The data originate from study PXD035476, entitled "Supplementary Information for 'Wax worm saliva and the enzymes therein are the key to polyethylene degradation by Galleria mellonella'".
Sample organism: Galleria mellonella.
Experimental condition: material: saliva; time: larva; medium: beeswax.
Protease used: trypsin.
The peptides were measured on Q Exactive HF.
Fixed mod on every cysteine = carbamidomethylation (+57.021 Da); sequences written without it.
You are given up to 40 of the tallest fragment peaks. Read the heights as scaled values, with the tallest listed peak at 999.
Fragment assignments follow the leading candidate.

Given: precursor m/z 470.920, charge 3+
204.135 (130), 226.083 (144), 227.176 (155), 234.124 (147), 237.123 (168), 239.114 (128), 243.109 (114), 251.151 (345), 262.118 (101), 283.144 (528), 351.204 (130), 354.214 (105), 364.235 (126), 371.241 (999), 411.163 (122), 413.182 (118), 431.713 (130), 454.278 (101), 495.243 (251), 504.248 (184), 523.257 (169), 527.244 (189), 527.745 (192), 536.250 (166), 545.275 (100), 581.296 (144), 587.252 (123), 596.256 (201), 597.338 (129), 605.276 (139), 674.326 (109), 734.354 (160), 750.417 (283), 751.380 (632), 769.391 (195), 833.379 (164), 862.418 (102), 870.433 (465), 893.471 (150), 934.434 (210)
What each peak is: 227.18 b2, 354.21 y3-17, 364.24 int LLH, 371.24 y3, 411.16 int HTGD, 454.28 y4-64, 504.25 y9-64^2, 527.24 y9-18^2, 527.75 y9-18^2 M+1, 536.25 y9^2, 597.34 y5-64, 750.42 b7, 769.39 y7-64, 833.38 y7, 870.43 y8-64, 893.47 b8, 934.43 y8
Proposed peptide: ILLHTGDE[Methyl]M[Oxidation]PVR (confidence 0.90)
PTMs: methylation on E8 and oxidation on M9
Molecular formula: C61H103N17O19S
Monoisotopic mass: 1409.7337 Da
Protein match: Basic juvenile hormone-suppressible protein 1 (LOC113509921, A0A6J1WF64)
Taxon: Galleria mellonella
Neutral mass: 1409.738 Da
Stretches of unproven order: G6-D7, P10-R12